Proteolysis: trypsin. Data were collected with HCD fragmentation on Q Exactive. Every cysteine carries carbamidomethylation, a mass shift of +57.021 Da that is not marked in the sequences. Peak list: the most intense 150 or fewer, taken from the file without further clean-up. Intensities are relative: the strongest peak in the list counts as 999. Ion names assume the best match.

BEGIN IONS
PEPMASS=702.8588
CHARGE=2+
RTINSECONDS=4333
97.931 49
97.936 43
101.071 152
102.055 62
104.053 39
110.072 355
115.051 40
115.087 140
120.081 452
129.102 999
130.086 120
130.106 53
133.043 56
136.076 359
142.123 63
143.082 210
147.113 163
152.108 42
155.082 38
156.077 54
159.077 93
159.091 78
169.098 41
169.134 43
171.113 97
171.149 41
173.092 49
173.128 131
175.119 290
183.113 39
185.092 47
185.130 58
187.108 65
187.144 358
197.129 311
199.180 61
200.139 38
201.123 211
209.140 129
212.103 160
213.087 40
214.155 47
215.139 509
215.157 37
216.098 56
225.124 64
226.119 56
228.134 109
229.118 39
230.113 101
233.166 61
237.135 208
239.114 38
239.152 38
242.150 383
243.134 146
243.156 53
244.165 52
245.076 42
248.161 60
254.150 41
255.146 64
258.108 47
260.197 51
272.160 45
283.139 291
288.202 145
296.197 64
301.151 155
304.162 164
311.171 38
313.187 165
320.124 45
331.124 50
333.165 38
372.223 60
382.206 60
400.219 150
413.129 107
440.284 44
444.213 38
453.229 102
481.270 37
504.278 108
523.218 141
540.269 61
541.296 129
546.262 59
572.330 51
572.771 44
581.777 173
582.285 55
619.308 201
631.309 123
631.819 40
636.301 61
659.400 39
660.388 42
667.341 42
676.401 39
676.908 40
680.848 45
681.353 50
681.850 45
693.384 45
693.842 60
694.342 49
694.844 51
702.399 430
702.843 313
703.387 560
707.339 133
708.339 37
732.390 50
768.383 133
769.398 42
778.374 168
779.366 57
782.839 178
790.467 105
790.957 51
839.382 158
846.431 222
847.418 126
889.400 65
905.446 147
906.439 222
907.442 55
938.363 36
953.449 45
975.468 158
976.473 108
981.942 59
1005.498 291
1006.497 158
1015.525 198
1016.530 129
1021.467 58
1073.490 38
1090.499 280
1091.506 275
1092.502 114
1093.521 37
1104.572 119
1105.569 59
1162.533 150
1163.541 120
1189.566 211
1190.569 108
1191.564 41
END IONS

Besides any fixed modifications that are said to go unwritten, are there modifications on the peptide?
Modifications to report: none.

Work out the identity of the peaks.
101.071 is a2 | 102.055 is Imm-E | 129.102 is y1-H2O | 130.086 is y1-NH3 | 130.106 is y1-H2O M+1 | 133.043 is Imm-C(cam) | 147.113 is y1 | 212.103 is b3-H2O | 230.113 is b3 | 283.139 is b4-H2O | 301.151 is b4 | 372.223 is a5 | 382.206 is b5-H2O | 400.219 is b5 | 523.218 is y4 | 636.301 is y5 | 681.353 is b8-NH3 | 707.339 is y6 | 708.339 is y6 M+1 | 778.374 is y7 | 889.400 is y8-NH3 | 906.439 is y8 | 907.442 is y8 M+1 | 1005.498 is y9 | 1006.497 is y9 M+1 | 1104.572 is y10 | 1105.569 is y10 M+1

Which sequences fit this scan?
GATAVVQAAICESK (confidence 99%)